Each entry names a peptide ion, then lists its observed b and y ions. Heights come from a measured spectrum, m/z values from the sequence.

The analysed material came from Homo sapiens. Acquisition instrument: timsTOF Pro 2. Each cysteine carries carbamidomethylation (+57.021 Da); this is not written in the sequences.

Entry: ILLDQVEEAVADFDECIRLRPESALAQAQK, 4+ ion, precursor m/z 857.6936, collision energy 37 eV
227.18 | 0.64 b2
340.26 | 0.82 b3
346.21 | 0.32 y3
455.29 | 0.63 b4
474.27 | 0.41 y4
583.34 | 1.00 b5
682.41 | 0.98 b6
811.46 | 0.52 b7
816.46 | 0.45 y8
935.50 | 0.59 y16 2+
940.50 | 0.38 b8
1011.54 | 0.14 b9
1042.55 | 0.49 y10
1066.55 | 0.59 y18 2+
1159.58 | 0.46 y20 2+
1209.12 | 0.49 y21 2+
1244.63 | 0.29 y22 2+
1309.16 | 0.18 y23 2+

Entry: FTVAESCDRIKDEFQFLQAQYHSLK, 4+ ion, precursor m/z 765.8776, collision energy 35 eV
249.12 | 0.34 b2
260.20 | 0.60 y2
324.18 | 0.80 y5 2+
347.23 | 0.36 y3
348.19 | 0.94 b3
419.23 | 0.43 b4
484.29 | 0.37 y4
487.76 | 0.43 y8 2+
548.27 | 0.35 b5
647.35 | 1.00 y5
755.40 | 0.73 y12 2+
775.41 | 0.30 y6
819.92 | 0.54 y13 2+
846.45 | 0.39 y7
849.89 | 0.52 b14 2+
913.92 | 0.47 b15 2+
974.51 | 0.69 y8
1044.00 | 0.49 b17 2+
1087.59 | 0.28 y9
1143.55 | 0.47 b19 2+
1179.55 | 0.25 b10
1234.66 | 0.69 y10
1357.64 | 0.19 b22 2+

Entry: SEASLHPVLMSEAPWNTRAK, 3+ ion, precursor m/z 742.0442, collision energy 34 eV
288.12 | 0.40 b3
375.15 | 0.26 b4
388.21 | 0.58 y6 2+
411.21 | 0.46 b8 2+
436.74 | 1.00 y7 2+
472.26 | 0.38 y8 2+
475.30 | 0.15 y4
488.24 | 0.24 b5
533.27 | 0.37 b10 2+
580.30 | 0.46 y10 2+
589.34 | 0.19 y5
625.29 | 0.33 b6
676.83 | 0.27 b13 2+
722.35 | 0.54 b7
775.42 | 0.24 y6
800.42 | 0.31 y14 2+
821.42 | 0.26 b8
868.95 | 0.50 y15 2+
872.47 | 0.35 y7
925.49 | 0.27 y16 2+
934.50 | 0.36 b9
943.51 | 0.17 y8
969.01 | 0.40 y17 2+
1004.53 | 0.46 y18 2+
1039.51 | 0.35 b19 2+
1065.54 | 0.30 b10
1072.55 | 0.17 y9
1152.57 | 0.03 b11
1159.59 | 0.16 y10
1281.61 | 0.36 b12
1352.65 | 0.19 b13

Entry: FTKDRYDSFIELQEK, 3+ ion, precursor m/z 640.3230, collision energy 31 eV
249.12 | 0.37 b2
276.16 | 0.48 y2
323.67 | 0.08 y5 2+
324.68 | 0.13 b5 2+
377.22 | 0.32 b3
380.22 | 0.51 y6 2+
404.21 | 0.18 y3
406.21 | 0.50 b6 2+
453.75 | 0.31 y7 2+
463.72 | 0.39 b7 2+
492.25 | 0.25 b4
507.24 | 0.39 b8 2+
517.30 | 0.65 y4
554.78 | 0.42 y9 2+
580.77 | 0.72 b9 2+
637.31 | 0.64 b10 2+
646.34 | 0.72 y5
648.35 | 0.18 b5
701.84 | 0.43 b11 2+
714.36 | 0.77 y11 2+
758.38 | 0.28 b12 2+
759.42 | 0.34 y6
771.88 | 0.65 y12 2+
811.41 | 0.20 b6
822.41 | 0.78 b13 2+
835.92 | 1.00 y13 2+
886.45 | 0.88 y14 2+
886.93 | 0.45 b14 2+
906.49 | 0.28 y7
926.44 | 0.44 b7
993.53 | 0.56 y8
1013.47 | 0.42 b8
1108.55 | 0.28 y9
1160.54 | 0.15 b9
1271.62 | 0.15 y10
1273.62 | 0.27 b10

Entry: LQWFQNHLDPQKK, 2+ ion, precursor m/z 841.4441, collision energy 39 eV
242.15 | 0.84 b2
428.23 | 0.64 b3
500.32 | 0.69 y4
703.36 | 0.79 b5
728.43 | 1.00 y6
865.49 | 0.30 y7
979.53 | 0.54 y8
1067.54 | 0.40 b8
1182.57 | 0.46 b9
1440.74 | 0.35 y11